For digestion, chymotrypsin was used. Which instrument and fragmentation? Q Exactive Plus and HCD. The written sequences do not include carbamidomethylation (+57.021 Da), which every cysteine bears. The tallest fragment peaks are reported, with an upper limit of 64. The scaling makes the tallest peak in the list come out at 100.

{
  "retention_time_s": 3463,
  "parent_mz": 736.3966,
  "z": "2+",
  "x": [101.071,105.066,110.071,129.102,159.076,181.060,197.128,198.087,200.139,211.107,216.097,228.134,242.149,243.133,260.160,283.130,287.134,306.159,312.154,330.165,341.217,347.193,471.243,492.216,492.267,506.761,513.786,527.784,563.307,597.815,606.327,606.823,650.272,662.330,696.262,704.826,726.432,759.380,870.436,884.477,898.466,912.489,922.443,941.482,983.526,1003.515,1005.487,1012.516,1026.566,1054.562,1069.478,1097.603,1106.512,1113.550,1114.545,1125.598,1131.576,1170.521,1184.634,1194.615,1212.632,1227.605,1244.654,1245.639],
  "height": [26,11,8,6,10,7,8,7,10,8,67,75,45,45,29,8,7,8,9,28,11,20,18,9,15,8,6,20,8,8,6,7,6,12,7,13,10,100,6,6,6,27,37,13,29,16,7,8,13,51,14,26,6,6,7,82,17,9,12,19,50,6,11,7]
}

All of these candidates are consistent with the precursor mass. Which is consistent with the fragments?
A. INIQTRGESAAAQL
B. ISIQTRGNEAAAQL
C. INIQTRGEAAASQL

The answer is C.

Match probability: 99%
Identified fragments:
  260.160 y2 +QL
  347.193 y3 +S
  1003.515 y10
  1131.576 y11 +Q
  1244.654 y12 +I
  228.134 b2 +IN
  341.217 b3 +I
  726.432 b6 +QTR
  912.489 b8 +GE
  983.526 b9 +A
  492.267 b9++
  1054.562 b10 +A
  527.784 b10++
  1125.598 b11 +A
  563.307 b11++
  1212.632 b12 +S
  606.823 b12++
  242.149 y2-H2O
  243.133 y2-NH3
  330.165 y3-NH3
  1114.545 y11-NH3
  211.107 b2-NH3
  1194.615 b12-H2O
  597.815 b12-H2O++
  662.330 b13-NH3++
  200.139 a2
  1026.566 a10
  1097.603 a11
  1184.634 a12
  159.076 int. AS
  198.087 int. SQ-H2O
  216.097 int. SQ
  287.134 int. ASQ
  101.071 imm Q